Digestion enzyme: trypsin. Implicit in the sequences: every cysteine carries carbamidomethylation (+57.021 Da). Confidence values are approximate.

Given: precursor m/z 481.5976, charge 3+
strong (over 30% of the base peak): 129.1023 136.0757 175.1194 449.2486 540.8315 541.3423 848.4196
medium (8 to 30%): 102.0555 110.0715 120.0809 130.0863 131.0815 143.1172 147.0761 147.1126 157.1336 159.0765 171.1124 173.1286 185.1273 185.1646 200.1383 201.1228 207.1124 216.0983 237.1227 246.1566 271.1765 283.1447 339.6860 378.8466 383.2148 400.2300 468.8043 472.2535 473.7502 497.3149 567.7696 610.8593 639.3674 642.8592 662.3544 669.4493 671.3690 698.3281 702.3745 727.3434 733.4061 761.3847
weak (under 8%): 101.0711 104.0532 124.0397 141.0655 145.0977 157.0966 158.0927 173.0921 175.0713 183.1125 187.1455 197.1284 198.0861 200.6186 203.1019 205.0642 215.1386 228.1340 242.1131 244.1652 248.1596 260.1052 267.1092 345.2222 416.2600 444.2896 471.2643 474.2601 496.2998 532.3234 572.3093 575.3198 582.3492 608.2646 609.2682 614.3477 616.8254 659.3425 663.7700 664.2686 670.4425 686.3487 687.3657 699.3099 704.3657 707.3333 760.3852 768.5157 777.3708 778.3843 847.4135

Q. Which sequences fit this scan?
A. TGGM[Oxidation]SGPAVKPVAVR
Confidence: near certain, 99%

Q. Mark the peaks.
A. 541.34 y5 | 175.12 y1 | 540.83 y11^2 | 159.08 b2 | 497.31 y10^2 | 671.37 y14^2 | 131.08 a2 | 216.10 b3 | 468.80 y9^2 | 271.18 y5^2 | 610.86 y13-CH4SO^2 | 642.86 y13^2 | 639.37 y14-CH4SO^2 | 582.35 y12-CH4SO^2 | 345.22 y3 | 614.35 y12^2 | 198.09 b3-H2O | 104.05 immonium M | 444.29 y4 | 158.09 y1-NH3 | 242.11 int SGP | 141.07 b2-H2O | 768.52 y7

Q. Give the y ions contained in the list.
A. y1, y3, y4, y5, y7, y9, y10, y11, y12, y13 and y14.

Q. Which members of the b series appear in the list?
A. b2 and b3.